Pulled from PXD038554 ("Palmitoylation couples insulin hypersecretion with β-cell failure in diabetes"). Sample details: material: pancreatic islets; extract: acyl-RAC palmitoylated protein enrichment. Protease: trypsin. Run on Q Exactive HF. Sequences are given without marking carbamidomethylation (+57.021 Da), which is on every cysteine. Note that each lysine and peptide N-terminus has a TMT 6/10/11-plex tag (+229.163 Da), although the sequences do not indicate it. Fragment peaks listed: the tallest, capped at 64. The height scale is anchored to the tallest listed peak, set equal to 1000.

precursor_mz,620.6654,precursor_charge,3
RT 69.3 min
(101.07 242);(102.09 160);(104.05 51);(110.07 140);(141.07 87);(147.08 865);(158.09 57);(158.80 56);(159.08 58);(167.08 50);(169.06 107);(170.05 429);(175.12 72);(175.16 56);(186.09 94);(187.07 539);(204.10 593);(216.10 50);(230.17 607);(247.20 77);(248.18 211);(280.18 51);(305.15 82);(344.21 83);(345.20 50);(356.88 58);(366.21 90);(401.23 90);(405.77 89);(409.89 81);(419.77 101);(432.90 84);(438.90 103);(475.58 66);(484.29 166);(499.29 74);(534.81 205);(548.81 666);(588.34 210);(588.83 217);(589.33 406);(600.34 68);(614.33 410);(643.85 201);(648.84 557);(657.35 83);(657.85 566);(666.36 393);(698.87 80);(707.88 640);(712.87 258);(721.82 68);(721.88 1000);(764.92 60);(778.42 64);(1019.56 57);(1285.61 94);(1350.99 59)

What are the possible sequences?
NHKEEMSQLTGQ [very high]

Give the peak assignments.
101.07 is Q immonium, 104.05 is M immonium, 110.07 is H immonium, 141.07 is internal TG-H2O, 147.08 is y(1), 159.08 is internal TG, 186.09 is y(2)-H2O, 187.07 is y(2)-NH3, 204.10 is y(2), 216.10 is internal SQ, 230.17 is intact tag, 305.15 is y(3), 344.21 is b(1), 419.77 is b(3)^2+, 484.29 is b(4)^2+, 548.81 is b(5)^2+, 614.33 is b(6)^2+, 648.84 is b(7)-H2O^2+, 657.85 is b(7)^2+, 712.87 is b(8)-H2O^2+, 721.88 is b(8)^2+, 778.42 is b(9)^2+

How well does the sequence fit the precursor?
The error is +7.0 ppm, given a calculated m/z of 620.6610.